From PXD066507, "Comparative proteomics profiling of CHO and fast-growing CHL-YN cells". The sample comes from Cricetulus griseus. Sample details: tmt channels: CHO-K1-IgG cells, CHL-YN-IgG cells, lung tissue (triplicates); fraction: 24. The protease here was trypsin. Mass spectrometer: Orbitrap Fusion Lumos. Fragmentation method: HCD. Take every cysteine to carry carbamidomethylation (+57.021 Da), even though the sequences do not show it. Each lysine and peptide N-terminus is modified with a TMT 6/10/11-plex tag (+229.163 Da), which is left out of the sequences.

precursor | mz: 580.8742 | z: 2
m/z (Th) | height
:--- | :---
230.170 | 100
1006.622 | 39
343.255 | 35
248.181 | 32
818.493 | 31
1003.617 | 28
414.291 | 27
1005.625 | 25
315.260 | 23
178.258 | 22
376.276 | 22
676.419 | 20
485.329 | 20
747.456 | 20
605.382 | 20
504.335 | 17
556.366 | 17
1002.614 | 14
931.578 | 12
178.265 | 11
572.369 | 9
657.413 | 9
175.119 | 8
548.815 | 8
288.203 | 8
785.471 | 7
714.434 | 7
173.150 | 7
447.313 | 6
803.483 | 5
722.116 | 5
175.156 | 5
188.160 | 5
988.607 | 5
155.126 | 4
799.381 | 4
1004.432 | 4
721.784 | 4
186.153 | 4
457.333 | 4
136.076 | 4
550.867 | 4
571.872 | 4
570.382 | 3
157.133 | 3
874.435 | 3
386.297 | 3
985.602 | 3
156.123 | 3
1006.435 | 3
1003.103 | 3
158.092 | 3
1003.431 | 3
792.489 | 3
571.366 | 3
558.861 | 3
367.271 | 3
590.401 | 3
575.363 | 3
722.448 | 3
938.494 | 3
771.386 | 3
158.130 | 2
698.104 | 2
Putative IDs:
- LAAATGAK (confidence 99%)
Formula: C46[13C]8H95N11[15N]2O14
Monoisotopic mass: 1159.7331 Da
Precursor error: +0.7 ppm
Matched intensity: 54%
Bonds covered: 7 of 7
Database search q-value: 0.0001
Observed mass: 1159.734 Da
Residues the ladder does not order: none
Ion assignments: tag ion (230.170), a1 (315.260), b1 (343.255), y1 (376.276), a2 (386.297), b2 (414.291), y2 (447.313), a3 (457.333), b3 (485.329), y3 (504.335), b4 (556.366), precursor-H2O 2+ (571.872), y4 (605.382), b5 (657.413), y5 (676.419), b6 (714.434), y6 (747.456), b7 (785.471), y7 (818.493)